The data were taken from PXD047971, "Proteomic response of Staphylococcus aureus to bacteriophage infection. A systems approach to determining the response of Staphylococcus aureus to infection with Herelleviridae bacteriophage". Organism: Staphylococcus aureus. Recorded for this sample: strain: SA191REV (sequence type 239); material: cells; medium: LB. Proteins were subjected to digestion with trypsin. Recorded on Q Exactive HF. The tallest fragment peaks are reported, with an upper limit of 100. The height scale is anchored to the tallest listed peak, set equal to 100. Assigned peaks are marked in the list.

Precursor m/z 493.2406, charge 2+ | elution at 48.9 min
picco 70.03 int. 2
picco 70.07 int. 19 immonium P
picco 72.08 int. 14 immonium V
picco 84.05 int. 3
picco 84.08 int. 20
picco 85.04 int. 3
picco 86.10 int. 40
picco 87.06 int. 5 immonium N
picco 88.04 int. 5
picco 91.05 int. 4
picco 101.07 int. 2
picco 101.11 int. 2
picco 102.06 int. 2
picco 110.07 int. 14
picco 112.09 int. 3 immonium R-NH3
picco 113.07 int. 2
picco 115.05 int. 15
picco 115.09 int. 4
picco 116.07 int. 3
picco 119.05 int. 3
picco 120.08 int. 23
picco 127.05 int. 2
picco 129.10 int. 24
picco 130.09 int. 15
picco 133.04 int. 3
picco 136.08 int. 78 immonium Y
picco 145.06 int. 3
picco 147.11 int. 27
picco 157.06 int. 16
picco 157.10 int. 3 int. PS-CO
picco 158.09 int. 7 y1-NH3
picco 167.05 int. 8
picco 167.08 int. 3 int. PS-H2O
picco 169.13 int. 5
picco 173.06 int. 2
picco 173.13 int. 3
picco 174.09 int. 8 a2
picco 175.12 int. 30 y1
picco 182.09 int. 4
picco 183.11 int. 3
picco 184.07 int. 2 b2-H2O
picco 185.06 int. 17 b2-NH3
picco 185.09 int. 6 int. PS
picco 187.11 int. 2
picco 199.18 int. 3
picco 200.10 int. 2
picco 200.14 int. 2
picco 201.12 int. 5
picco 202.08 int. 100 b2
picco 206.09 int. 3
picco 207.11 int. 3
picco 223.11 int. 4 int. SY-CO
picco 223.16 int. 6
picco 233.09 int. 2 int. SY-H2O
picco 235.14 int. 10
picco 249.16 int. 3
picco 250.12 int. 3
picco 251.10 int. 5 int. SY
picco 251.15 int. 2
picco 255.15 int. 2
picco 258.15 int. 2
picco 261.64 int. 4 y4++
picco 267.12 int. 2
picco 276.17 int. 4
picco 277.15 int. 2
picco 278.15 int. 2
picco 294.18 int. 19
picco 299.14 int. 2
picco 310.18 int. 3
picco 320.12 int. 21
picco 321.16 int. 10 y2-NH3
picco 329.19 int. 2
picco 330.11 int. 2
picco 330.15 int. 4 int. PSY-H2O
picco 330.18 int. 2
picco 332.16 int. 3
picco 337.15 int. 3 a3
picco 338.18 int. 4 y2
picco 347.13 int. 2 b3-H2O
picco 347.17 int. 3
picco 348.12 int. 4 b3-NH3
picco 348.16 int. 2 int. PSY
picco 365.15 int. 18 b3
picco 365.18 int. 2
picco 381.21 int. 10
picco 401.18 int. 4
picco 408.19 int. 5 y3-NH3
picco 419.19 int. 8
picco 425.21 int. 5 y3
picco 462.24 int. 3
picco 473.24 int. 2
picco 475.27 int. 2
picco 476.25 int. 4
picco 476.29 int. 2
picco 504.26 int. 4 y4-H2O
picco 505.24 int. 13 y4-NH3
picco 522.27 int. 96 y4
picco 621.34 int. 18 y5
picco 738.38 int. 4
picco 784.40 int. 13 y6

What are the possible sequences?
#1 SNYVPSYR (very strong, 99%)